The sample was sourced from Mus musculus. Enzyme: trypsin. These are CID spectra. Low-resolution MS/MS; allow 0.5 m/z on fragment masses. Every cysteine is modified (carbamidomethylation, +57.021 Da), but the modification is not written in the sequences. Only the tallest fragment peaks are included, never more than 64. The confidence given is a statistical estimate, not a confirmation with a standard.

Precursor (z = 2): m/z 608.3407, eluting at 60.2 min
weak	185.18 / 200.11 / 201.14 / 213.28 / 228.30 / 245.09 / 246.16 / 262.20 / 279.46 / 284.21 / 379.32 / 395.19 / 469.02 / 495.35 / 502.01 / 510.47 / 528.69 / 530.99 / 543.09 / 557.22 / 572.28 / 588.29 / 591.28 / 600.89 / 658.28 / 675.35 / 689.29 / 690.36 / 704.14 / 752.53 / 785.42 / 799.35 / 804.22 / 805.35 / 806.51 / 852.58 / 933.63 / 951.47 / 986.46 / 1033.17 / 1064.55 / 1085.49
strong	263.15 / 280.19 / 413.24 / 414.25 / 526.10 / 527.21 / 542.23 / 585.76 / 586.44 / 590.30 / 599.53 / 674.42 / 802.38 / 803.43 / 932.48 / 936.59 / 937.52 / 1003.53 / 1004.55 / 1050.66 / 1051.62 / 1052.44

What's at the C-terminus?
It is phenylalanine (F).

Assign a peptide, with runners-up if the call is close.
IVAEEFLK(+6)NF [99%]

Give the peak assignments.
| m/z | ion |
|---|---|
| 185.18 | a2 |
| 213.28 | b2 |
| 262.20 | y2-H2O |
| 263.15 | y2-NH3 |
| 280.19 | y2 |
| 284.21 | b3 |
| 395.19 | b4-H2O |
| 413.24 | b4 |
| 414.25 | y3 |
| 526.10 | b9++ |
| 542.23 | b5 |
| 543.09 | b5 isotope |
| 599.53 | prec-H2O++ |
| 674.42 | y5 |
| 675.35 | y5 isotope |
| 689.29 | b6 |
| 802.38 | b7 |
| 803.43 | y6 |
| 932.48 | y7 |
| 933.63 | y7 isotope |
| 936.59 | b8 |
| 937.52 | b8 isotope |
| 986.46 | y8-NH3 |
| 1003.53 | y8 |
| 1004.55 | y8 isotope |
| 1050.66 | b9 |
| 1085.49 | y9-NH3 |

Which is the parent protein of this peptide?
Actin-related protein 2/3 complex subunit 4 (Arpc4, P59999), residues 159 to 168.

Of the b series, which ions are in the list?
b2, b3, b4, b5, b6, b7, b8 and b9.

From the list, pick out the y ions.
y2, y3, y5, y6, y7 and y8.

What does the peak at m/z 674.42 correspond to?
You are looking at y5 at m/z 674.42, which corresponds to the last 5 residues (FLKNF), charge 1+.